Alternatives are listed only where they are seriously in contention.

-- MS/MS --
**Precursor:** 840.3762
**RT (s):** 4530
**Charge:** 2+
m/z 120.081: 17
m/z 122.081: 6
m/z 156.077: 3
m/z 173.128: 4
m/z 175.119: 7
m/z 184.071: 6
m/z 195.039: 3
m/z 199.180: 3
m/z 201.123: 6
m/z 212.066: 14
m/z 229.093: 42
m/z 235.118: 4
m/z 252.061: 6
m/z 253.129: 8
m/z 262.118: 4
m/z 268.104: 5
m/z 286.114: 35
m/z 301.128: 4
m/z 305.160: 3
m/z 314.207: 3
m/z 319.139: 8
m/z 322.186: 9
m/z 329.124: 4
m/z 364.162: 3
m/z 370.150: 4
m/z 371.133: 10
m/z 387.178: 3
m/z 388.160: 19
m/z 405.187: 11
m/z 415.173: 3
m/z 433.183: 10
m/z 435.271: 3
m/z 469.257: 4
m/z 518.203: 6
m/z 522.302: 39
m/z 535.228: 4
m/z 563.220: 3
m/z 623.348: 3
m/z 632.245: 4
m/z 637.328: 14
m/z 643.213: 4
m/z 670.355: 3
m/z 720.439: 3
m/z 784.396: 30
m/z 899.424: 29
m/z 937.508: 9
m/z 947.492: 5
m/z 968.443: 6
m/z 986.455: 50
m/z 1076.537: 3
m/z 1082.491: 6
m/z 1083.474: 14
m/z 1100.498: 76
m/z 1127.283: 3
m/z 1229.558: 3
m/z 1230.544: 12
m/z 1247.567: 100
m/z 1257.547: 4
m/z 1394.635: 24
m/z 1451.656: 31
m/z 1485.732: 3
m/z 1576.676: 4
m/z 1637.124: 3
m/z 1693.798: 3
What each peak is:
175.119 y1
322.186 y2
435.271 y3
522.302 y4
637.328 y5
784.396 y6
899.424 y7
986.455 y8
1100.498 y9
1247.567 y10
1394.635 y11
1451.656 y12
229.093 b2
286.114 b3
433.183 b4
305.160 y2-NH3
968.443 y8-H2O
1082.491 y9-H2O
1083.474 y9-NH3
1229.558 y10-H2O
1230.544 y10-NH3
212.066 b2-NH3
268.104 b3-H2O
415.173 b4-H2O
563.220 b5-NH3
405.187 a4
173.128 int(SI-CO)
201.123 int(SI)
262.118 int(FN)
319.139 int(NGF)
120.081 imm. F
Interpretation: NNGFFNSDFDSIFR [high, 99%]
PTMs: none; Molecular formula: C76H102N20O24; Matched intensity: 80%; Bonds covered: 12 of 13; Protein match: ATP-dependent Clp protease ATP-binding subunit ClpL (clpL, Q99R88); Position in protein: 2-15; Precursor neutral mass: 1678.738 Da

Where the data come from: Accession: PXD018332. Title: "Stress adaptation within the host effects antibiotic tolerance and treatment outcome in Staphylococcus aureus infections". Derived from Staphylococcus aureus. Recorded for this sample: extract: insoluble protein fraction, trypsin digest. Cleaved with trypsin. Spectrometer: Q Exactive.